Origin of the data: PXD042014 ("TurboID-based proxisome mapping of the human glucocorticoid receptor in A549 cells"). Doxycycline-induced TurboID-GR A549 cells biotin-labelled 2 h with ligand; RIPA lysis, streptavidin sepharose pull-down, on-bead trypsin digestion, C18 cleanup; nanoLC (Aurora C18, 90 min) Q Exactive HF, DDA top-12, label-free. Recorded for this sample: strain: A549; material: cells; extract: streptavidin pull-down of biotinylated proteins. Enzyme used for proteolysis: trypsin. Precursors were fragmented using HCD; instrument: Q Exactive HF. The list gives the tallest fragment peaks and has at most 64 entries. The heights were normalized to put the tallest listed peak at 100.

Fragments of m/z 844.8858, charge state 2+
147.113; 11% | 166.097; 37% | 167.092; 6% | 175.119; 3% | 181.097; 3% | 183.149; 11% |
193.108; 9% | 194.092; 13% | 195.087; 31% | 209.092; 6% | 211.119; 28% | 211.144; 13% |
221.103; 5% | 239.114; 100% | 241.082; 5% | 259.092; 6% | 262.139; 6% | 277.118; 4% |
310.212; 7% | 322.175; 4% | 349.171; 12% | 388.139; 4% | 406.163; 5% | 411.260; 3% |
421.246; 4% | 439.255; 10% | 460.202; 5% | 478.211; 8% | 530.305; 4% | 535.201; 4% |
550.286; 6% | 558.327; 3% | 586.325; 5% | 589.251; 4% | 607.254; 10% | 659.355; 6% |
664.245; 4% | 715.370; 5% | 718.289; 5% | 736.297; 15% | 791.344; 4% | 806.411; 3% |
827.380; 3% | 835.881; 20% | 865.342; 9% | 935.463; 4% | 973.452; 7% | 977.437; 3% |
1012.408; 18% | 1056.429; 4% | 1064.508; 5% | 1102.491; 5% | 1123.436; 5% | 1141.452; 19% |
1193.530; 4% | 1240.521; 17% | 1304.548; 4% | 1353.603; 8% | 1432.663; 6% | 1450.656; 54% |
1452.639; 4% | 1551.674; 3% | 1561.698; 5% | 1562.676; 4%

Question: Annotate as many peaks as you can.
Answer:
* 147.113 = y1+
* 262.139 = y2+
* 349.171 = y3+
* 478.211 = y4+
* 607.254 = y5+
* 736.297 = y6+
* 865.342 = y7+
* 1012.408 = y8+
* 1141.452 = y9+
* 1240.521 = y10+
* 1353.603 = y11+
* 1450.656 = y12+
* 239.114 = b2+
* 460.202 = y4-H2O+
* 589.251 = y5-H2O+
* 718.289 = y6-H2O+
* 1123.436 = y9-H2O+
* 221.103 = b2-H2O+
* 530.305 = b5-H2O+
* 659.355 = b6-H2O+
* 806.411 = b7-H2O+
* 935.463 = b8-H2O+
* 1064.508 = b9-H2O+
* 211.119 = a2+
* 835.881 = precursor-H2O++
* 183.149 = int(PL-CO)
* 211.144 = int(PL)
* 241.082 = int(EE-H2O)
* 259.092 = int(EE)
* 277.118 = int(EF)
* 310.212 = int(PLV)
* 406.163 = int(EFE)
* 411.260 = int(TPLV)
* 439.255 = int(PLVE)
* 535.201 = int(EFEE)
* 586.325 = int(PLVEF)
* 715.370 = int(PLVEFE)

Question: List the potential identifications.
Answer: HTPLVEFEEEESDK, 99%

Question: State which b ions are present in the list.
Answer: b2.

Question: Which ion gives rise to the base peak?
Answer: m/z 239.114, ion b2+, the first 2 residues (HT), charge 1+.